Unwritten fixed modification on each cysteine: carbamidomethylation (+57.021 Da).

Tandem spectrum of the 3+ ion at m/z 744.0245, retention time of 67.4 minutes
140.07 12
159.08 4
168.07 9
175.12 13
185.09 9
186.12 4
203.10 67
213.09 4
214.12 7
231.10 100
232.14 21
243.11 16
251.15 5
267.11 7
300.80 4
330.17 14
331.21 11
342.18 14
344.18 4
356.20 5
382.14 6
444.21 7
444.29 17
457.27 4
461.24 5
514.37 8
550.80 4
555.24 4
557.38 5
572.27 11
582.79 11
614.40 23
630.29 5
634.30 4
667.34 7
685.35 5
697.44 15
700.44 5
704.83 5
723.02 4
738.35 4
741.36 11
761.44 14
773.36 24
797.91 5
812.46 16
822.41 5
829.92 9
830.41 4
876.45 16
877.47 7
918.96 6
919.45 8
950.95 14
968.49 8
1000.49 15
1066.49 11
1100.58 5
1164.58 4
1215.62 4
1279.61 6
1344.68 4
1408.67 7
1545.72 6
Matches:
* TEVNQIHEDCKDM(ox)GLLVGR, 0.99
Formula: C91H152N28O33S2
Mass error: -0.1 ppm
Backbone bonds with an ion: 16 of 18
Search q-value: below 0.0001
Residues the ladder does not order: T1-E2, C10-K11
Interpreted peaks:
y(1) 175.12
y(2) 232.14
y(3) 331.21
y(4) 444.29
y(5) 557.38
y(6) 614.40
y(7) 761.44
y(8) 876.45
y(10) 1164.58
y(10)++ 582.79
y(11) 1279.61
y(12) 1408.67
y(12)++ 704.83
y(13) 1545.72
y(13)++ 773.36
y(16)++ 950.95
y(16)+++ 634.30
y(17)++ 1000.49
b(2) 231.10
b(3) 330.17
b(4) 444.21
b(5) 572.27
b(6) 685.35
b(7) 822.41
b(9) 1066.49
y(7)-CH4SO 697.44
y(8)-CH4SO 812.46
y(10)-CH4SO 1100.58
y(10)-CH4SO++ 550.80
y(11)-CH4SO 1215.62
y(13)-CH4SO++ 741.36
y(16)-CH4SO++ 918.96
y(17)-CH4SO++ 968.49
b(2)-H2O 213.09
b(5)-NH3 555.24
b(6)-H2O 667.34
a(2) 203.10
parent-NH3+++ 738.35
VN-CO internal 186.12
VN internal 214.12
NQ internal 243.11
IH internal 251.15
HE internal 267.11
VNQ internal 342.18
NQI internal 356.20
HED internal 382.14
y(16)-CH4SO++ isotope 919.45

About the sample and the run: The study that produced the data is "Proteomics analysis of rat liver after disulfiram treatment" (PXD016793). The sample derives from Rattus norvegicus. Recorded for this sample: strain: Sprague-Dawley; material: liver; treatment: disulfiram; dose: 100 mg/kg body weight; medium: standard diet; time: 12 weeks. For digestion, trypsin was used. Mass spectrometer Q Exactive, fragmentation HCD.